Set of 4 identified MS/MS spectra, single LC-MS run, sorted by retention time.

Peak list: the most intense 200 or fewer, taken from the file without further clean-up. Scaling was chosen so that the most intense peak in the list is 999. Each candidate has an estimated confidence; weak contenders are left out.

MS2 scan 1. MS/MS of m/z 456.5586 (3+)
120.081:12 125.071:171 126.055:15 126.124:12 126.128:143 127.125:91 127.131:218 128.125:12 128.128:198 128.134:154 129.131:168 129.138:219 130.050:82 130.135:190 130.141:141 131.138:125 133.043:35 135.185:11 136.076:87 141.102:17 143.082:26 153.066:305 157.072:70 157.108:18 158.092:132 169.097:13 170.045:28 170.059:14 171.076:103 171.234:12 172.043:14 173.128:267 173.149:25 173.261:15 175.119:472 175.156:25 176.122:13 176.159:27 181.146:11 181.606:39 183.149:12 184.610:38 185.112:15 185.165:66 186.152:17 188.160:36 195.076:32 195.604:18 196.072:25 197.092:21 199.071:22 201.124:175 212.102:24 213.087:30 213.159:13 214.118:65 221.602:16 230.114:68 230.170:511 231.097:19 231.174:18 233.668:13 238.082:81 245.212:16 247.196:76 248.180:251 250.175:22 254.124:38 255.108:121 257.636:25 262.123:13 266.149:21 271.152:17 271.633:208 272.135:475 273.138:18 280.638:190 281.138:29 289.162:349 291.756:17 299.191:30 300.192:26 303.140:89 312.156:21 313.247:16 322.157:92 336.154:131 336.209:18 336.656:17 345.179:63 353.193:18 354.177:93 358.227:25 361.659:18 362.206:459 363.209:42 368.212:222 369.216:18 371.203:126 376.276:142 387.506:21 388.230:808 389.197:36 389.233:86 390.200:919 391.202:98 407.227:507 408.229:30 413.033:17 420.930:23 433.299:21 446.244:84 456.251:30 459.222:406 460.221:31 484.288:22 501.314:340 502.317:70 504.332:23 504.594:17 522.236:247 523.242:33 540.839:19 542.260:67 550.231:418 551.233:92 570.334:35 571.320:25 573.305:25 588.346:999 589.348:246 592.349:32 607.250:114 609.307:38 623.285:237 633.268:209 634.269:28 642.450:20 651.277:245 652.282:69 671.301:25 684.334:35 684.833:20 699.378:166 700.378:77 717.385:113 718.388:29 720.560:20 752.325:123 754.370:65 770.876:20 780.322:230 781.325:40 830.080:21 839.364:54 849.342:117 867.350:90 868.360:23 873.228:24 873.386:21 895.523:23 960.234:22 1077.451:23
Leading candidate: [+229.1629]-C[+57.0215]C[+57.0215]TESLVNR (confidence 99%)
Explained peaks: [(175.119, "y1"), (289.162, "y2"), (388.230, "y3"), (501.314, "y4"), (588.346, "y5"), (717.385, "y6"), (390.200, "b1"), (550.231, "b2"), (651.277, "b3"), (780.322, "b4"), (867.350, "b5"), (157.108, "y1-H2O"), (158.092, "y1-NH3"), (271.152, "y2-H2O"), (272.135, "y2-NH3"), (371.203, "y3-NH3"), (484.288, "y4-NH3"), (570.334, "y5-H2O"), (571.320, "y5-NH3"), (699.378, "y6-H2O"), (633.268, "b3-H2O"), (849.342, "b5-H2O"), (362.206, "a1"), (522.236, "a2"), (623.285, "a3"), (752.325, "a4"), (684.334, "precursor^2+"), (173.128, "int(SL-CO)"), (185.165, "int(LV-CO)"), (201.124, "int(SL)"), (213.087, "int(TE-H2O)"), (213.159, "int(LV)"), (214.118, "int(VN)"), (231.097, "int(TE)"), (300.192, "int(SLV)"), (133.043, "imm. C(cam)"), (230.170, "intact tag"), (126.124, "reporter ion"), (126.128, "reporter ion"), (127.125, "reporter ion"), (127.131, "reporter ion"), (128.125, "reporter ion"), (128.128, "reporter ion"), (128.134, "reporter ion"), (129.131, "reporter ion"), (129.138, "reporter ion"), (130.135, "reporter ion"), (130.141, "reporter ion"), (131.138, "reporter ion"), (176.122, "y1 isotope"), (231.174, "intact tag isotope"), (273.138, "y2-NH3 isotope"), (363.209, "a1 isotope"), (389.233, "y3 isotope"), (391.202, "b1 isotope"), (502.317, "y4 isotope"), (523.242, "a2 isotope"), (551.233, "b2 isotope"), (589.348, "y5 isotope"), (634.269, "b3-H2O isotope"), (652.282, "b3 isotope"), (684.833, "precursor^2+ isotope"), (700.378, "y6-H2O isotope"), (718.388, "y6 isotope"), (781.325, "b4 isotope"), (868.360, "b5 isotope")]

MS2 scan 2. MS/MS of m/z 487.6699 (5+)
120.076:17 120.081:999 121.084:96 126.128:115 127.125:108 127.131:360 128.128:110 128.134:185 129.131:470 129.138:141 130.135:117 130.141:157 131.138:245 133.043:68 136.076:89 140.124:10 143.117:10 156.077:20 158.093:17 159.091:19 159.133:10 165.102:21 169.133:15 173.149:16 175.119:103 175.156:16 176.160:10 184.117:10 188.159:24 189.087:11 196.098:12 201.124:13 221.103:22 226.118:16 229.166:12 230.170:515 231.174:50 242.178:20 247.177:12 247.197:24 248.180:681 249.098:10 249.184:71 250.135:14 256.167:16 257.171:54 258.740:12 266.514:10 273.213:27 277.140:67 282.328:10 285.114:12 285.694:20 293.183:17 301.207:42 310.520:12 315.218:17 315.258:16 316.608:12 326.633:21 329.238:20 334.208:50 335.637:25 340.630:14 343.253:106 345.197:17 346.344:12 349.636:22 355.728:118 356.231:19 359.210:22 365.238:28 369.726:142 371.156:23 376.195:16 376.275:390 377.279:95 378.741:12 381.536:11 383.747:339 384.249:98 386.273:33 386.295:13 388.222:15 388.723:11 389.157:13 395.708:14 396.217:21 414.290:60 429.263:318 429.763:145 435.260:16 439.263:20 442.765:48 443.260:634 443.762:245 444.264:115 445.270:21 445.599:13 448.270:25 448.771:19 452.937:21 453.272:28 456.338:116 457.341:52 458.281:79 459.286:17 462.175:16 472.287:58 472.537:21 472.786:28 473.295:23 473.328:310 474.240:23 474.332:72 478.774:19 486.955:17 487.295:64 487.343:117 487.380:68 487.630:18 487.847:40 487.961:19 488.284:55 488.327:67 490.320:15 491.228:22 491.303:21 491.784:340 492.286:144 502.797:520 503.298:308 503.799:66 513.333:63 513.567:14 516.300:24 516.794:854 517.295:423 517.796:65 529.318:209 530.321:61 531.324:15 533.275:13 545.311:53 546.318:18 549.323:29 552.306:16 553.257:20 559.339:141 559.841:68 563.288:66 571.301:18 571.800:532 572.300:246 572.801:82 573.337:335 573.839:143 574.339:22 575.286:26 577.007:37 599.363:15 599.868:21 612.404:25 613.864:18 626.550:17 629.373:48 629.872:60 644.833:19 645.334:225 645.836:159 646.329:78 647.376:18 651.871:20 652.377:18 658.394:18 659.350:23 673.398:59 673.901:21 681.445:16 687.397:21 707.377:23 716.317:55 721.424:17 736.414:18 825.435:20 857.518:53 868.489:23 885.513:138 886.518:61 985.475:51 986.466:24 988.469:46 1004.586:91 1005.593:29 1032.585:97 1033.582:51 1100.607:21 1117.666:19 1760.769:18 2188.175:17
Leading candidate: [+229.1629]-RPPSAFFLFC[+57.0215]SEHRPK[+229.1629] (confidence 99%)
Explained peaks: [(376.275, "y1"), (473.328, "y2"), (315.218, "y3^2+"), (383.747, "y4^2+"), (256.167, "y4^3+"), (448.270, "y5^2+"), (491.784, "y6^2+"), (571.800, "y7^2+"), (381.536, "y7^3+"), (645.334, "y8^2+"), (386.273, "b1"), (334.208, "b4^2+"), (369.726, "b5^2+"), (885.513, "b6"), (443.260, "b6^2+"), (1032.585, "b7"), (516.794, "b7^2+"), (573.337, "b8^2+"), (612.404, "y3-NH3"), (439.263, "y5-H2O^2+"), (563.288, "y7-NH3^2+"), (721.424, "b5-NH3"), (868.489, "b6-NH3"), (857.518, "a6"), (1004.586, "a7"), (120.081, "imm. F"), (133.043, "imm. C(cam)"), (230.170, "intact tag"), (126.128, "reporter ion"), (127.125, "reporter ion"), (127.131, "reporter ion"), (128.128, "reporter ion"), (128.134, "reporter ion"), (129.131, "reporter ion"), (129.138, "reporter ion"), (130.135, "reporter ion"), (130.141, "reporter ion"), (131.138, "reporter ion"), (121.084, "imm. F isotope"), (231.174, "intact tag isotope"), (377.279, "y1 isotope"), (384.249, "y4^2+ isotope"), (443.762, "b6^2+ isotope"), (444.264, "b6^2+ 2nd isotope"), (448.771, "y5^2+ isotope"), (474.332, "y2 isotope"), (492.286, "y6^2+ isotope"), (517.295, "b7^2+ isotope"), (517.796, "b7^2+ 2nd isotope"), (572.300, "y7^2+ isotope"), (572.801, "y7^2+ 2nd isotope"), (573.839, "b8^2+ isotope"), (574.339, "b8^2+ 2nd isotope"), (645.836, "y8^2+ isotope"), (886.518, "b6 isotope"), (1005.593, "a7 isotope"), (1033.582, "b7 isotope")]

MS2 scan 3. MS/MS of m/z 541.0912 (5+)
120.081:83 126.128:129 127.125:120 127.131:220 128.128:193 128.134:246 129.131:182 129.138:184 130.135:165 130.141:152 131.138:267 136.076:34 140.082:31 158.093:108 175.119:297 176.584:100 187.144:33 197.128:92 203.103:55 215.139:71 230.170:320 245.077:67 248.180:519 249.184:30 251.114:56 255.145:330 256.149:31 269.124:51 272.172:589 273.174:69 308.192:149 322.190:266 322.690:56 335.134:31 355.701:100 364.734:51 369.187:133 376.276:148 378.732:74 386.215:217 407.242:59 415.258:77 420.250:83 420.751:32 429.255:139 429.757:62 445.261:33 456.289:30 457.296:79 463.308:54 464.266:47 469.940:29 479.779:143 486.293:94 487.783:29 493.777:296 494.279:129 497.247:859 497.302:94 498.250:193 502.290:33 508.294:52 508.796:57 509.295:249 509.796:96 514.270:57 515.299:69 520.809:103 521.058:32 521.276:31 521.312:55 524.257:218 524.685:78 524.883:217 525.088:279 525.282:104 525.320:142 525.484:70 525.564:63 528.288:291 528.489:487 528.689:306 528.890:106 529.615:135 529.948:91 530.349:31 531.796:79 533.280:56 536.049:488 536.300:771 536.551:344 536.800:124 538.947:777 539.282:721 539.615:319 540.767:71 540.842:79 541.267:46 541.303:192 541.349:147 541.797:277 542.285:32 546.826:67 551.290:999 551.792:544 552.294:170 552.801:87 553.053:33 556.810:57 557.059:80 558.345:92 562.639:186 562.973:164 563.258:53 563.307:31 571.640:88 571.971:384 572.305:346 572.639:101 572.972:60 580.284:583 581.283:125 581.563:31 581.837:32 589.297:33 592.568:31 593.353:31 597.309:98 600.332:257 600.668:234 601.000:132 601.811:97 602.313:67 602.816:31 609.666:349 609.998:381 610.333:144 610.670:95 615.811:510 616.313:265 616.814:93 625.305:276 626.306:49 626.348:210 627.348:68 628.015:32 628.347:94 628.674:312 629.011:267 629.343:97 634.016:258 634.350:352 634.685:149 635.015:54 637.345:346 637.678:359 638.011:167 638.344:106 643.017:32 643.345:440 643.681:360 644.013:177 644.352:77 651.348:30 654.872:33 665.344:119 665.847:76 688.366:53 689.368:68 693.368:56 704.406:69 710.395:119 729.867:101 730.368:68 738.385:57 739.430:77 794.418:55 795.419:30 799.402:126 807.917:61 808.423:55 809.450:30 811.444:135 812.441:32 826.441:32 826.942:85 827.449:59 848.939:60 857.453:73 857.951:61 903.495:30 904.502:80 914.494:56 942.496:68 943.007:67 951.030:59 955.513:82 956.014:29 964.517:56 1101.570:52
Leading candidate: [+229.1629]-RAGELTEDEVERVITIM[+15.9949]QNPR (confidence 99%)
Explained peaks: [(175.119, "y1"), (272.172, "y2"), (386.215, "y3"), (514.270, "y4"), (322.190, "b4^2+"), (378.732, "b5^2+"), (429.255, "b6^2+"), (493.777, "b7^2+"), (1101.570, "b8"), (551.290, "b8^2+"), (615.811, "b9^2+"), (665.344, "b10^2+"), (729.867, "b11^2+"), (807.917, "b12^2+"), (538.947, "b12^3+"), (857.453, "b13^2+"), (571.971, "b13^3+"), (609.666, "b14^3+"), (964.517, "b15^2+"), (643.345, "b15^3+"), (158.093, "y1-NH3"), (255.145, "y2-NH3"), (369.187, "y3-NH3"), (497.247, "y4-NH3"), (597.309, "y5-CH4SO"), (710.395, "y6-CH4SO"), (811.444, "y7-CH4SO"), (497.302, "b3-NH3"), (626.348, "b4-NH3"), (739.430, "b5-NH3"), (420.250, "b6-H2O^2+"), (799.402, "b12-NH3^2+"), (848.939, "b13-NH3^2+"), (955.513, "b15-H2O^2+"), (528.288, "precursor-CH4SO^5+"), (187.144, "int(LT-CO)"), (197.128, "int(LT-H2O)"), (215.139, "int(LT)"), (245.077, "int(ED)"), (230.170, "intact tag"), (126.128, "reporter ion"), (127.125, "reporter ion"), (127.131, "reporter ion"), (128.128, "reporter ion"), (128.134, "reporter ion"), (129.131, "reporter ion"), (129.138, "reporter ion"), (130.135, "reporter ion"), (130.141, "reporter ion"), (131.138, "reporter ion"), (256.149, "y2-NH3 isotope"), (273.174, "y2 isotope"), (322.690, "b4^2+ isotope"), (420.751, "b6-H2O^2+ isotope"), (429.757, "b6^2+ isotope"), (494.279, "b7^2+ isotope"), (498.250, "y4-NH3 isotope"), (528.489, "precursor-CH4SO^5+ isotope"), (528.689, "precursor-CH4SO^5+ 2nd isotope"), (528.890, "precursor-CH4SO^5+ 3rd isotope"), (539.282, "b12^3+ isotope"), (539.615, "b12^3+ 2nd isotope"), (551.792, "b8^2+ isotope"), (552.294, "b8^2+ 2nd isotope"), (572.305, "b13^3+ isotope"), (572.639, "b13^3+ 2nd isotope"), (572.972, "b13^3+ 3rd isotope"), (609.998, "b14^3+ isotope"), (610.333, "b14^3+ 2nd isotope"), (610.670, "b14^3+ 3rd isotope"), (616.313, "b9^2+ isotope"), (616.814, "b9^2+ 2nd isotope"), (627.348, "b4-NH3 isotope"), (643.681, "b15^3+ isotope"), (644.013, "b15^3+ 2nd isotope"), (644.352, "b15^3+ 3rd isotope"), (665.847, "b10^2+ isotope"), (730.368, "b11^2+ isotope"), (808.423, "b12^2+ isotope"), (812.441, "y7-CH4SO isotope"), (857.951, "b13^2+ isotope"), (956.014, "b15-H2O^2+ isotope")]

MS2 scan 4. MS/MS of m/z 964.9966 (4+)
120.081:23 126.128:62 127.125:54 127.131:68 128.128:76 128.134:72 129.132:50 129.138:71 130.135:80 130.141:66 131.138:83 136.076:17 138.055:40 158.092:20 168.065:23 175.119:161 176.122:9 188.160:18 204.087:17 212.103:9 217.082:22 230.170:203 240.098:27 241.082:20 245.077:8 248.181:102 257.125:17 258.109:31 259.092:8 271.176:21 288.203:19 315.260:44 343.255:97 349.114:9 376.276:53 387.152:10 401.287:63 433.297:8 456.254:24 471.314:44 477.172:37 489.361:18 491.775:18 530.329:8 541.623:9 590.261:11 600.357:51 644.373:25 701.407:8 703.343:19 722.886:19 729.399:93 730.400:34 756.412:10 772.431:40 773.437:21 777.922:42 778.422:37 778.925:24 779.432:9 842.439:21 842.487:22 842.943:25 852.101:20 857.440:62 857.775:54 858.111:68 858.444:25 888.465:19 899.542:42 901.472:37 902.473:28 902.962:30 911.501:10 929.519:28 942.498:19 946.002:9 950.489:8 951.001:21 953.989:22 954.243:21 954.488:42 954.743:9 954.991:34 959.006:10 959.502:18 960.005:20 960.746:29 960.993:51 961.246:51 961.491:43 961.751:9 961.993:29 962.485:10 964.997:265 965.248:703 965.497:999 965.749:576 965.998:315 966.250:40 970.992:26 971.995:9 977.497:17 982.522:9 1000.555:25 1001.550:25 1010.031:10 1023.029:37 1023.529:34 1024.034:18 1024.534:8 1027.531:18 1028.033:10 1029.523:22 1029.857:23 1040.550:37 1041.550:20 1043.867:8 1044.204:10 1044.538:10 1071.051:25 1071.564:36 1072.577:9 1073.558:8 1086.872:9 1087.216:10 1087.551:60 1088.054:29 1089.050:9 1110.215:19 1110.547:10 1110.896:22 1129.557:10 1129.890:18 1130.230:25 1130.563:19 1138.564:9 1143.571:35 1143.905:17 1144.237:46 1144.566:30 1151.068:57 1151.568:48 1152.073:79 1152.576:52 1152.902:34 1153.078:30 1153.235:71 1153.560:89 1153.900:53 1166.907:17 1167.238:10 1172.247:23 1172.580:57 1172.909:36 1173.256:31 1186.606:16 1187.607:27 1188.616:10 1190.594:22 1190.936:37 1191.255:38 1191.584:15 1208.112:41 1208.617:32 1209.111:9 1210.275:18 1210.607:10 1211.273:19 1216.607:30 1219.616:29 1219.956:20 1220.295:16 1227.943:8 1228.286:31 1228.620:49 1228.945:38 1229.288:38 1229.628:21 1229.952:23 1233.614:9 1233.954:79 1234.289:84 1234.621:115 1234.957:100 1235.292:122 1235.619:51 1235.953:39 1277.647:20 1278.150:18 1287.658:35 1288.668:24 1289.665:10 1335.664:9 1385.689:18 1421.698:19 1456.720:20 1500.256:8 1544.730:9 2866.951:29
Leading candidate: [+229.1629]-LQEELSAATDRIC[+57.0215]SLQEEQQQLREQNELIR (confidence 99%)
Explained peaks: [(175.119, "y1"), (288.203, "y2"), (401.287, "y3"), (530.329, "y4"), (644.373, "y5"), (772.431, "y6"), (901.472, "y7"), (777.922, "y12^2+"), (842.439, "y13^2+"), (970.992, "y15^2+"), (1027.531, "y16^2+"), (1071.051, "y17^2+"), (1151.068, "y18^2+"), (857.440, "y20^3+"), (1129.557, "y28^3+"), (1172.247, "y29^3+"), (343.255, "b1"), (471.314, "b2"), (600.357, "b3"), (729.399, "b4"), (842.487, "b5"), (929.519, "b6"), (1000.555, "b7"), (1287.658, "b10"), (959.006, "b15^2+"), (1023.029, "b16^2+"), (1087.551, "b17^2+"), (1152.073, "b18^2+"), (1190.594, "b28^3+"), (1228.286, "b29^3+"), (158.092, "y1-NH3"), (271.176, "y2-NH3"), (1040.550, "y8-NH3"), (911.501, "b6-H2O"), (950.489, "b15-NH3^2+"), (1143.571, "b18-NH3^2+"), (315.260, "a1"), (701.407, "a4"), (960.746, "precursor-NH3^4+"), (964.997, "precursor^4+"), (217.082, "int(TD)"), (240.098, "int(QE-H2O)"), (241.082, "int(EE-H2O)"), (257.125, "int(QQ)"), (258.109, "int(QE)"), (259.092, "int(EE)"), (387.152, "int(QEE)"), (230.170, "intact tag"), (126.128, "reporter ion"), (127.125, "reporter ion"), (127.131, "reporter ion"), (128.128, "reporter ion"), (128.134, "reporter ion"), (129.132, "reporter ion"), (129.138, "reporter ion"), (130.135, "reporter ion"), (130.141, "reporter ion"), (131.138, "reporter ion"), (176.122, "y1 isotope"), (730.400, "b4 isotope"), (773.437, "y6 isotope"), (778.422, "y12^2+ isotope"), (778.925, "y12^2+ 2nd isotope"), (779.432, "y12^2+ 3rd isotope"), (842.943, "y13^2+ isotope"), (857.775, "y20^3+ isotope"), (858.111, "y20^3+ 2nd isotope"), (858.444, "y20^3+ 3rd isotope"), (902.473, "y7 isotope"), (959.502, "b15^2+ isotope"), (960.005, "b15^2+ 2nd isotope"), (960.993, "precursor-NH3^4+ isotope"), (961.246, "precursor-NH3^4+ 2nd isotope"), (961.491, "precursor-NH3^4+ 3rd isotope"), (965.248, "precursor^4+ isotope"), (965.497, "precursor^4+ 2nd isotope"), (965.749, "precursor^4+ 3rd isotope"), (1001.550, "b7 isotope"), (1023.529, "b16^2+ isotope"), (1024.034, "b16^2+ 2nd isotope"), (1024.534, "b16^2+ 3rd isotope"), (1028.033, "y16^2+ isotope"), (1041.550, "y8-NH3 isotope"), (1088.054, "b17^2+ isotope"), (1129.890, "y28^3+ isotope"), (1130.230, "y28^3+ 2nd isotope"), (1130.563, "y28^3+ 3rd isotope"), (1151.568, "y18^2+ isotope"), (1152.576, "b18^2+ isotope"), (1153.078, "b18^2+ 2nd isotope"), (1172.580, "y29^3+ isotope"), (1172.909, "y29^3+ 2nd isotope"), (1190.936, "b28^3+ isotope"), (1228.620, "b29^3+ isotope"), (1228.945, "b29^3+ 2nd isotope"), (1229.288, "b29^3+ 3rd isotope"), (1288.668, "b10 isotope"), (1289.665, "b10 2nd isotope")]

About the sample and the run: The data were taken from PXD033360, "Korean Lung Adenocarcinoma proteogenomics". Organism of origin: Homo sapiens. Sample conditions: material: lung tissue; clinical group: never-smoker lung adenocarcinoma without EGFR or ALK alteration; extract: tryptic peptides, high-pH reversed-phase fraction, global proteome; fraction: 1. Proteins were subjected to digestion with trypsin. The instrument in this experiment was Q Exactive; ions were fragmented by HCD.